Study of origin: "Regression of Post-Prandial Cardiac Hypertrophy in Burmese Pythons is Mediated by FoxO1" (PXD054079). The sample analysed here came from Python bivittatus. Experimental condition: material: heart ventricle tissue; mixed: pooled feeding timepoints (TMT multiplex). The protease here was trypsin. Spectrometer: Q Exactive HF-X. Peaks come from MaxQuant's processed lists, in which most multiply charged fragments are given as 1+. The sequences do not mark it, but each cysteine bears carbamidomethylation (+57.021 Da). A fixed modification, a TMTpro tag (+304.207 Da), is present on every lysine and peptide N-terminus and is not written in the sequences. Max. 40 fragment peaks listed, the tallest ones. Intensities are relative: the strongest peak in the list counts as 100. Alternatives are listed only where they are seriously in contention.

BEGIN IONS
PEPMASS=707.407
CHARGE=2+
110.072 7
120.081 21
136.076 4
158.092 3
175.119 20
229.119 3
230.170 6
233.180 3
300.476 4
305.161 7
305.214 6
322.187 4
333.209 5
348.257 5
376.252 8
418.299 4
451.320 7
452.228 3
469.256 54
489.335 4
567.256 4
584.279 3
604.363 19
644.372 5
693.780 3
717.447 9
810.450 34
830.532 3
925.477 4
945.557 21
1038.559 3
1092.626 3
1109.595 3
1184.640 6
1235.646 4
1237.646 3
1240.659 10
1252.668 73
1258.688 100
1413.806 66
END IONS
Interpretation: ALDIIDFFR 0.99
PTMs: only the fixed ones
Formula: C61[13C]7H105N13[15N]2O17
Monoisotopic mass: 1412.7988 Da
Backbone bonds with an ion: 8 of 8
From protein: Autophagy-related protein 9 (LOC103054704, A0A9F5J4R6)
Location: 448-456
Neutral mass: 1412.799 Da
Order taken from the database: none
Explained peaks: 120.081 [F immonium] | 158.092 [y1-NH3] | 175.119 [y1] | 229.119 [internal LD] | 305.161 [y2-NH3] | 305.214 [tag ion] | 322.187 [y2] | 348.257 [a1] | 376.252 [b1] | 452.228 [y3-NH3] | 469.256 [y3] | 489.335 [b2] | 567.256 [y4-NH3] | 584.279 [y4] | 604.363 [b3] | 717.447 [b4] | 810.450 [y6] | 830.532 [b5] | 925.477 [y7] | 945.557 [b6] | 1038.559 [y8] | 1092.626 [b7] | 1413.806 [prec]